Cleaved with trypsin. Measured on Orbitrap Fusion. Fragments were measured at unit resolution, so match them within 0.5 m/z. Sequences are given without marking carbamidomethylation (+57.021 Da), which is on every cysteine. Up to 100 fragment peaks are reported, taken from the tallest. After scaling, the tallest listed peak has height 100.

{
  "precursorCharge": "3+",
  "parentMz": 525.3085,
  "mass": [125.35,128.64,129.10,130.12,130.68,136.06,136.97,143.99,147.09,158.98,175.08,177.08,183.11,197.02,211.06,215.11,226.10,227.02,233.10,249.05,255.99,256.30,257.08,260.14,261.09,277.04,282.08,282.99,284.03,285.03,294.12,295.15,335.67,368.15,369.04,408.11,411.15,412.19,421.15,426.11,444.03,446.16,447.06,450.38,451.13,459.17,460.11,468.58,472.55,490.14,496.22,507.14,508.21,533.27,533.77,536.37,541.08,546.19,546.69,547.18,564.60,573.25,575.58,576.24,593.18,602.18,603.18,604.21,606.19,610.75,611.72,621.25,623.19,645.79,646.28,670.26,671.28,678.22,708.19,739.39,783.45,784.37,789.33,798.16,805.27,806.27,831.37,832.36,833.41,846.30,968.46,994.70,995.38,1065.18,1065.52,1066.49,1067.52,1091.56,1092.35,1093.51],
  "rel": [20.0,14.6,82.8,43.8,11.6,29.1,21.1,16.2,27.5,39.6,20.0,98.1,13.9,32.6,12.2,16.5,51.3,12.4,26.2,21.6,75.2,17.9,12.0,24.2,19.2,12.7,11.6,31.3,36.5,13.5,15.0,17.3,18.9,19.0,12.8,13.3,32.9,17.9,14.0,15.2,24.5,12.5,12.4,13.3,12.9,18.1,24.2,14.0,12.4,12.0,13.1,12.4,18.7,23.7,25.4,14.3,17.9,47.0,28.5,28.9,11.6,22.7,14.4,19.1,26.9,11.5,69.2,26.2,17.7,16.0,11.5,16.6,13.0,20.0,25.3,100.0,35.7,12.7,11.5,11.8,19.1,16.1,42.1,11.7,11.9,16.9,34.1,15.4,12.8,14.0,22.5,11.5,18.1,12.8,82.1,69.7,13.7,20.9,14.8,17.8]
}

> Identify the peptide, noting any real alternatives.
1. PWPKPGQLPLAELK (0.99)

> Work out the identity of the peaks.
147.09: y1 +K, 260.14: y2 +L, 460.11: y4 +AE, 573.25: y5 +L, 670.26: y6 +P, 783.45: y7 +L, 968.46: y9 +GQ, 1065.52: y10 +P, 533.27: y10 2+, 645.79: y12 2+ +PK, 284.03: b2 +PW, 606.19: b5 +PKP, 593.18: b11 2+, 129.10: y1-H2O, 255.99: a2, 158.98: imm. W, 671.28: y6 isotope, 1066.49: y10 isotope

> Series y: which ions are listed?
y1, y2, y4, y5, y6, y7, y9, y10 and y12.

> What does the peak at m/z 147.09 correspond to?
The ion y1 gives the peak at m/z 147.09; it corresponds to the last residue (K), charge 1+.

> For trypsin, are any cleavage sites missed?
Missed sites: 0.